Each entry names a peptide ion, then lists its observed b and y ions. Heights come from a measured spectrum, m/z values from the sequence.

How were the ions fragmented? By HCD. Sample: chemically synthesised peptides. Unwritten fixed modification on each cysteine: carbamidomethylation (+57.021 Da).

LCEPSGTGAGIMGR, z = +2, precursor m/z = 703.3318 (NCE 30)
1292.572 , 10 y13
1132.542 , 290 y12
1003.499 , 999 y11
906.446 , 110 y10
819.414 , 100 y9
762.393 , 60 y8
661.345 , 130 y7
646.790 , 30 y13++
604.324 , 30 y6
566.774 , 20 y12++
533.286 , 100 y5
502.253 , 270 y11++
476.265 , 20 y4
403.165 , 160 b3
363.181 , 80 y3
274.122 , 350 b2
232.140 , 50 y2
175.119 , 20 y1

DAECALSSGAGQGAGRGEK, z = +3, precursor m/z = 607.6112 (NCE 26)
1161.561 , 20 y13
1074.529 , 10 y12
987.497 , 10 y11
859.438 , 20 y9
817.881 , 460 y17++
753.360 , 999 y16++
747.298 , 10 b7
674.358 , 40 y7
673.345 , 789 y15++
660.266 , 40 b6
637.826 , 679 y14++
581.284 , 719 y13++
547.182 , 70 b5
546.299 , 10 y5
537.768 , 190 y12++
494.252 , 90 y11++
476.145 , 50 b4
465.741 , 10 y10++
430.223 , 20 y9++
316.114 , 150 b3
187.071 , 250 b2

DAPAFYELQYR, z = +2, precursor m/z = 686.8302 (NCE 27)
1186.589 , 80 y9
1089.536 , 130 y8
1018.499 , 290 y7
871.431 , 310 y6
708.367 , 120 y5
629.317 , 20 y10++
593.798 , 999 y9++
579.325 , 80 y4
509.753 , 20 y7++
502.230 , 40 b5
466.241 , 50 y3
355.161 , 80 b4
338.182 , 40 y2
284.124 , 70 b3
187.071 , 30 b2
175.119 , 20 y1

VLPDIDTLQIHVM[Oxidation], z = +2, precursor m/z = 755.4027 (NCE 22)
1297.646 , 40 y11
972.482 , 30 y8
857.455 , 10 y7
756.407 , 10 y6
705.869 , 30 y12++
649.326 , 999 y11++
643.323 , 30 y5
538.324 , 10 b5
515.265 , 10 y4
402.181 , 20 y3
213.160 , 40 b2

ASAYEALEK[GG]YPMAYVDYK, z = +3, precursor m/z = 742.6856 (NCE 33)
1520.709 , 30 y11
1391.666 , 40 y10
1149.529 , 240 y9
1077.521 , 50 b9
986.465 , 999 y8
889.412 , 210 y7
835.383 , 40 b8
817.400 , 60 y12++
758.372 , 280 y6
706.341 , 60 b7
696.337 , 30 y10++
687.335 , 200 y5
593.257 , 80 b6
524.271 , 150 y4
522.219 , 70 b5
493.736 , 170 y8++
425.203 , 200 y3
393.177 , 60 b4
310.176 , 390 y2
230.114 , 70 b3
159.076 , 150 b2
147.113 , 130 y1

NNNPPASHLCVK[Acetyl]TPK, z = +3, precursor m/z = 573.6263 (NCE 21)
745.893 , 360 y13++
688.871 , 999 y12++
640.345 , 140 y11++
591.819 , 10 y10++
343.136 , 90 b3
229.093 , 210 b2

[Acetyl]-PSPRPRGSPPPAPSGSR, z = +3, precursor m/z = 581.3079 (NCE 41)
1009.506 , 80 y11
865.453 , 280 y9
790.432 , 50 b7
784.402 , 90 b16++
768.400 , 529 y8
758.411 , 40 y15++
740.886 , 80 b15++
733.410 , 40 b6
671.347 , 999 y7
631.834 , 150 y13++
620.333 , 320 b12++
584.815 , 110 b11++
574.294 , 230 y6
536.288 , 200 b10++
503.257 , 599 y5
487.762 , 60 b9++
480.257 , 100 b4
439.236 , 130 b8++
433.230 , 60 y9++
406.204 , 120 y4
395.720 , 70 b7++
384.704 , 310 y8++
367.209 , 150 b6++
336.177 , 60 y7++
319.172 , 60 y3
262.151 , 30 y2
252.132 , 70 y5++
227.103 , 200 b2
175.119 , 819 y1

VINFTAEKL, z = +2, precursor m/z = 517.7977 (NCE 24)
935.520 , 90 y8
903.493 , 20 b8
822.436 , 999 y7
775.398 , 30 b7
708.393 , 150 y6
575.319 , 20 b5
561.324 , 140 y5
474.271 , 30 b4
468.263 , 40 y8++
460.277 , 60 y4
452.250 , 30 b8++
411.721 , 30 y7++
389.239 , 20 y3
327.203 , 110 b3
260.197 , 50 y2
213.160 , 330 b2
132.102 , 20 y1

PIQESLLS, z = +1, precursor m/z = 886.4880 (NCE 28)
781.445 , 521 b7
676.351 , 109 y6
668.361 , 749 b6
555.277 , 782 b5
468.245 , 858 b4
339.203 , 999 b3
211.144 , 185 b2